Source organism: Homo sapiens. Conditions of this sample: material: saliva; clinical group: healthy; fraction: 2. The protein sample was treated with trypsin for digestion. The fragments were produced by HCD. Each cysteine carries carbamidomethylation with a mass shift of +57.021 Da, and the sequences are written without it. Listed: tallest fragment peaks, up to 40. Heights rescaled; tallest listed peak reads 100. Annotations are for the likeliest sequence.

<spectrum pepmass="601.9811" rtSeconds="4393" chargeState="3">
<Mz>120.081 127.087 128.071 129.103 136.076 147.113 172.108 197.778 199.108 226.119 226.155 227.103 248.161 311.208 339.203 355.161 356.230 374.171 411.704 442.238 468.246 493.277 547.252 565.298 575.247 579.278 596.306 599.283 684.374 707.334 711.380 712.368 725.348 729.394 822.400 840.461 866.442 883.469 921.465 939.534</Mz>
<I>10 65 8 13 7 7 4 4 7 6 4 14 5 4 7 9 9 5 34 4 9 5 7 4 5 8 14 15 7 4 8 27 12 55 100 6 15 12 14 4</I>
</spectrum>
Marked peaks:
ion	m/z
y1 +K	147.113
y2 +T	248.161
y4 +GY	468.246
y5 +Q	596.306
y6 +E	725.348
y7 +P	822.400
y7++	411.704
y8 +V	921.465
b3 +FPE	374.171
b6 +PGA	599.283
b7 +I	712.368
b8 +K(carb)	883.469
b8++	442.238
y1-H2O	129.103
y5-NH3	579.278
y6-H2O	707.334
b8-NH3	866.442
a7	684.374
PE-CO internal	199.108
PGA internal	226.119
PE internal	227.103
PGAI internal	339.203
PEQ internal	355.161
AIK(carb) internal	356.230
PEPGAI internal	565.298
PEQGY internal	575.247
imm. F	120.081
imm. Y	136.076
Putative peptide: FPEPGAIK(carb)VPEQGYTK, highly likely
Mods: carbamylation on K8; Calculated mass: 1802.9203 Da; Precursor error: +0.6 ppm; Bonds covered: 10 of 15; Precursor neutral mass: 1802.921 Da; Order taken from the database: F1-E3, P4-A6, G13-Y14